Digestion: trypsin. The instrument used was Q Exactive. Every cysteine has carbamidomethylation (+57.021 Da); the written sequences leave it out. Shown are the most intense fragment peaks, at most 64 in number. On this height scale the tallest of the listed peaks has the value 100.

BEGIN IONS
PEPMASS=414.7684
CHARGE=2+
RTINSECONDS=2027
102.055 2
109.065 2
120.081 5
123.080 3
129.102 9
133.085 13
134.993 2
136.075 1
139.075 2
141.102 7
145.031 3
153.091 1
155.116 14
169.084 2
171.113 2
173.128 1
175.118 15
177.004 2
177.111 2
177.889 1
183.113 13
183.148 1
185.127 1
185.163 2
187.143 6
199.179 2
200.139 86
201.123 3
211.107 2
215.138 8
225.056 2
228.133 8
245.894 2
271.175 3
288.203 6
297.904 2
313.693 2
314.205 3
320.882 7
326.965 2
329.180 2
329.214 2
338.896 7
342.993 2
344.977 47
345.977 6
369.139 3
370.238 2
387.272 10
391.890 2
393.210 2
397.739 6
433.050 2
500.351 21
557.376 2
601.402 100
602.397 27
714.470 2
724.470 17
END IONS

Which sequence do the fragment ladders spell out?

For precursor m/z 414.7684 and charge 2+: neutral mass 827.522 Da.

y series, C-terminal end first, starting from the mass of water plus a proton (19.018):
y1 175.118: +156.100 = R
y2 288.203: +113.085 = L/I
y3 387.272: +99.069 = V
y4 500.351: +113.079 = L/I
y5 601.402: +101.051 = T
Remaining mass between the last y ion and MH+: 227.13 = a gap that may be A + R, or L/I + N, or Q + V (this step gives no order)

b ions read from the N-terminal end; the starting point is a proton (1.007):
b2 228.133: +227.126 = a gap that may be A + R, or L/I + N, or Q + V (this step gives no order)
b3 329.180: +101.047 = T

Combined: <227.126>TLVLR. These steps give only the mass of each gap. I and L are not distinguished.

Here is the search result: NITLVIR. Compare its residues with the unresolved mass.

227.126 Da is NI, whose residues add up to 227.127.
Its calculated mass is 827.523 Da, and the precursor gives 827.522.

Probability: 98%
Identified fragments:
ion	m/z
y1+	175.12
int(IT-CO)	187.14
a2+	200.14
b2-NH3+	211.11
int(IT)	215.14
b2+	228.13
y2-NH3+	271.18
y2+	288.20
int(TLV)	314.21
b3+	329.18
y3-NH3+	370.24
y3+	387.27
y4+	500.35
y5+	601.40